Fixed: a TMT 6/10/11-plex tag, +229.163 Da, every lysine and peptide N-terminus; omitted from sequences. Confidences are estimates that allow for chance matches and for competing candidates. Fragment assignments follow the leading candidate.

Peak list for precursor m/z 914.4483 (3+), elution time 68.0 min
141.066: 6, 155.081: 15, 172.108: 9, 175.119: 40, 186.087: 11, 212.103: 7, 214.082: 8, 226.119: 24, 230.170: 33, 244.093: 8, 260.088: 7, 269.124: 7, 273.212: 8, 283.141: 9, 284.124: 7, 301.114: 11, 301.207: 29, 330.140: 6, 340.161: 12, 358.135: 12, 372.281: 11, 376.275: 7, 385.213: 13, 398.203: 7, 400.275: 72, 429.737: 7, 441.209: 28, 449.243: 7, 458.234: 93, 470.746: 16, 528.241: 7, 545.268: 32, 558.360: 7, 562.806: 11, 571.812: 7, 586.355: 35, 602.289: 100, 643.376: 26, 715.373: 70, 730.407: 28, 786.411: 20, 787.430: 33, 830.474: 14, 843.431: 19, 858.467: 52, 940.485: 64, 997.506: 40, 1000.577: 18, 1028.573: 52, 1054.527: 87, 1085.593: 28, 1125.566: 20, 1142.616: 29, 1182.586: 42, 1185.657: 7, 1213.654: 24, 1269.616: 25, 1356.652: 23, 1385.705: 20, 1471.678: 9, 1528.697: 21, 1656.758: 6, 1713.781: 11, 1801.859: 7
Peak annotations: 175.119 = y1 +R, 458.234 = y4 +PGE, 545.268 = y5 +S, 602.289 = y6 +G, 715.373 = y7 +L, 786.411 = y8 +A, 843.431 = y9 +G, 940.485 = y10 +P, 470.746 = y10++, 997.506 = y11 +G, 1054.527 = y12 +G, 1125.566 = y13 +A, 1182.586 = y14 +G, 1269.616 = y15 +S, 1356.652 = y16 +S, 1471.678 = y17 +D, 1528.697 = y18 +G, 1656.758 = y20 +GA, 1713.781 = y21 +G, 301.207 = b1 +A, 400.275 = b2 +V, 586.355 = b3 +W, 643.376 = b4 +G, 730.407 = b5 +S, 787.430 = b6 +G, 858.467 = b7 +A, 1028.573 = b9 +GL, 1085.593 = b10 +G, 1142.616 = b11 +G, 1213.654 = b12 +A, 1385.705 = b14 +GD, 1801.859 = b20, 441.209 = y4-NH3, 528.241 = y5-NH3, 273.212 = a1, 372.281 = a2, 558.360 = a3, 830.474 = a7, 1000.577 = a9, 1185.657 = a12, 155.081 = internal GP, 186.087 = internal GAG, 212.103 = internal GGP, 226.119 = internal PGA, 244.093 = internal AGD, 260.088 = internal GDS, 269.124 = internal GGPG, 283.141 = internal AGGP, 284.124 = internal PGE, 301.114 = internal GAGD, 230.170 = tag ion
First choice: AVWGSGAGLGGAGDSSGAGGPGALGSPGER (near certain)
PTMs: only the fixed ones
Explained intensity: 93%
Order taken from the database: G8-L9, P27-E29

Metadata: In terms of species, the sample is from Equus caballus. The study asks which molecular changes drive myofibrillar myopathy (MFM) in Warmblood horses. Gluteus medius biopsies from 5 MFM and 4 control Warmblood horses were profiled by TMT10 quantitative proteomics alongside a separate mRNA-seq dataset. Sample details: strain: Warmblood; material: gluteus medius muscle; mixed groups: myofibrillar myopathy and control horses in one TMT10 set; extract: RIPA buffer protein extract, tryptic peptides. The proteins had been digested by trypsin. The measurements were made on Q Exactive HF.